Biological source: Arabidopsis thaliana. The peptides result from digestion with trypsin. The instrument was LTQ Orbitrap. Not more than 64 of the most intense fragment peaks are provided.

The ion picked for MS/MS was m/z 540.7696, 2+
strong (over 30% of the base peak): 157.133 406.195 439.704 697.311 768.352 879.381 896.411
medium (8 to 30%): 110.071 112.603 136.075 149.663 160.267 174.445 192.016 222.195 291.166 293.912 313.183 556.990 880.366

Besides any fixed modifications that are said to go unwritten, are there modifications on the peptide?
None.

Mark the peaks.
291.166 y3+ | 406.195 y4+ | 697.311 y6+ | 768.352 y7+ | 896.411 y8+ | 313.183 b3+ | 879.381 y8-NH3+ | 439.704 y8-H2O++ | 157.133 a2+ | 136.075 imm(Y)

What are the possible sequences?
AIQAYQDGSK (0.99)

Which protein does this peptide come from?
Brefeldin A-inhibited guanine nucleotide-exchange protein 5 (BIG5, F4IXW2), residues 29 to 38 (other genes whose proteins hold it: 4).

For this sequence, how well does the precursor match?
With a calculated m/z of 540.7696, the error comes to -0.1 ppm.

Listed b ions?
b3.

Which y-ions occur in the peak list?
y3, y4, y6, y7 and y8.